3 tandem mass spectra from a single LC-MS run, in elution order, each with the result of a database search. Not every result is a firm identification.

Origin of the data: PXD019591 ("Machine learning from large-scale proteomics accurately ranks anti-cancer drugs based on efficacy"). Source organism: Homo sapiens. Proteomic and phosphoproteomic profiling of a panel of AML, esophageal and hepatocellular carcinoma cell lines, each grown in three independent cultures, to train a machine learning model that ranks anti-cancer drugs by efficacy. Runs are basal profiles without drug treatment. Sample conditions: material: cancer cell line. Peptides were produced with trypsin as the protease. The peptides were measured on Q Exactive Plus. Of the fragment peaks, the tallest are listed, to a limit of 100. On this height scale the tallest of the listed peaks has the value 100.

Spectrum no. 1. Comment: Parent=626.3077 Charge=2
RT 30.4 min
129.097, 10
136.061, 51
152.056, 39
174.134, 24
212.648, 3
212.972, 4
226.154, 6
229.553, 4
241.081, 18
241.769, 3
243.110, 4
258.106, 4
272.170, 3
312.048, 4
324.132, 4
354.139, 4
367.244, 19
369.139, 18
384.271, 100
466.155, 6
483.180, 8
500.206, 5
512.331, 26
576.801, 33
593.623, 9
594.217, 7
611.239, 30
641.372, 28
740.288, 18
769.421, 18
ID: not identified

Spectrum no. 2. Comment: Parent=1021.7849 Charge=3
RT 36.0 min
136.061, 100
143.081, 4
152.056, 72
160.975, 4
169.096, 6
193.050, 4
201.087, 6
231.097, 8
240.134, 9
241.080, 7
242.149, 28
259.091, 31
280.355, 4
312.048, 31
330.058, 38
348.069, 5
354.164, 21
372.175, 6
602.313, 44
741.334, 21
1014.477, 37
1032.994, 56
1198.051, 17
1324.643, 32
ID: no peptide assigned

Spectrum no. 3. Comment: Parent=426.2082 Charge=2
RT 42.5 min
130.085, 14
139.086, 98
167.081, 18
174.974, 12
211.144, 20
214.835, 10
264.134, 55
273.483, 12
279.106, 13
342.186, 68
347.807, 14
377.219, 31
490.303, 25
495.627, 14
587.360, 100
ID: S(ph)PPLMVK, fairly high
PTMs: phosphorylation on S1; Calculated monoisotopic mass: 850.4024 Da; Explained intensity: 66%; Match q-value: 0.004
Peak labels:
y1-17 130.085
b2-98 167.081
internal PL 211.144
b3-98 264.134
internal PLM 342.186
y3 377.219
y4 490.303
y5 587.360